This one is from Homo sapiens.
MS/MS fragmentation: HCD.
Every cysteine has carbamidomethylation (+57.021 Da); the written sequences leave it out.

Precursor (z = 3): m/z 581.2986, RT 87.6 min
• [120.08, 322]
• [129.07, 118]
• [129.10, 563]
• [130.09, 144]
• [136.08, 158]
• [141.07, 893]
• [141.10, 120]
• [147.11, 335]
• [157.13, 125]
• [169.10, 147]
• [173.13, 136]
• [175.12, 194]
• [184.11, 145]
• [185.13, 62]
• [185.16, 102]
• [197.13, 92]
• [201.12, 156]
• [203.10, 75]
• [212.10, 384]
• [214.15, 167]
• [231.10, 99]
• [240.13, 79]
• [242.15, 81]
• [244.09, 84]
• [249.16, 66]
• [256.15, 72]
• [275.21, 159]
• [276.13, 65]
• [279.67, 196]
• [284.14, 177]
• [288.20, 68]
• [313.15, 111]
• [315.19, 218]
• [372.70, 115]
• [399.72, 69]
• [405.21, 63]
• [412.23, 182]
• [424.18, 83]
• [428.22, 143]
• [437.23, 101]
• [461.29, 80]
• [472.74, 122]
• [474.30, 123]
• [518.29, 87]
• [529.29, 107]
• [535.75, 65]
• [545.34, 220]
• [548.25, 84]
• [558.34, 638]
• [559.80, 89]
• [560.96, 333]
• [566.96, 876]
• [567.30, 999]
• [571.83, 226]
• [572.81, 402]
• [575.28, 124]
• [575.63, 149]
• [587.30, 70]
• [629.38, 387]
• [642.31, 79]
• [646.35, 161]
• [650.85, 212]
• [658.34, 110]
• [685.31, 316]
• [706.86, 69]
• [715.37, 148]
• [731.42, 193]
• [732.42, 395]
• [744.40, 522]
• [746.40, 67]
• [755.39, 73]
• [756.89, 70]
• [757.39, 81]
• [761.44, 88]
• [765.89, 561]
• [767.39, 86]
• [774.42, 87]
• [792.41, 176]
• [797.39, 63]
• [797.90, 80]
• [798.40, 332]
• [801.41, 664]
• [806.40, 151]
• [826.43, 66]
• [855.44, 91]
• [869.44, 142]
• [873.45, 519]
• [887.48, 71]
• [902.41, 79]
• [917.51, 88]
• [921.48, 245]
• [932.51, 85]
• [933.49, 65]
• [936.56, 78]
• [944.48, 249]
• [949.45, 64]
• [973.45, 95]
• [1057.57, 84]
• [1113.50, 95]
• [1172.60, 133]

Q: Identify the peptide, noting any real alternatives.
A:
1. [Carbamyl]-PATEKDLAEDAPWKK - 0.99

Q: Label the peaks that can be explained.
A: 141.07 [b1], 801.41 [y14++], 558.34 [y4], 129.10 [y1-H2O], 765.89 [y13++], 744.40 [y6], 873.45 [y7], 629.38 [y5], 212.10 [b2], 147.11 [y1], 798.40 [b7], 685.31 [b6], 944.48 [y8], 315.19 [y5++], 650.85 [y11++], 279.67 [y4++], 412.23 [internal-PWK], 284.14 [internal-PW], 792.41 [y14-H2O++], 275.21 [y2], 575.63 [precursor-NH3+++], 715.37 [y12++], 169.10 [internal-AP], 184.11 [a2], 130.09 [y1-NH3], 869.44 [b8], 1172.60 [y10], 157.13 [internal-LA-CO], 472.74 [y8++], 141.10 [internal-AP-CO], 372.70 [y6++], 313.15 [b3], 529.29 [y9++], 437.23 [y7++], 231.10 [internal-TE], 1113.50 [b10], 855.44 [y7-H2O], 548.25 [b10-H2O++], 1057.57 [y9], 424.18 [b4-H2O], 757.39 [y13-NH3++], 461.29 [y3], 203.10 [internal-TE-CO], 256.15 [internal-PW-CO], 756.89 [y13-H2O++], 706.86 [y12-NH3++], 185.13 [internal-LA]

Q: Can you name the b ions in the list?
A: b1, b2, b3, b6, b7, b8 and b10.

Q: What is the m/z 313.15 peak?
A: The ion b3 gives the peak at m/z 313.15; it corresponds to the first 3 residues (PAT), charge 1+.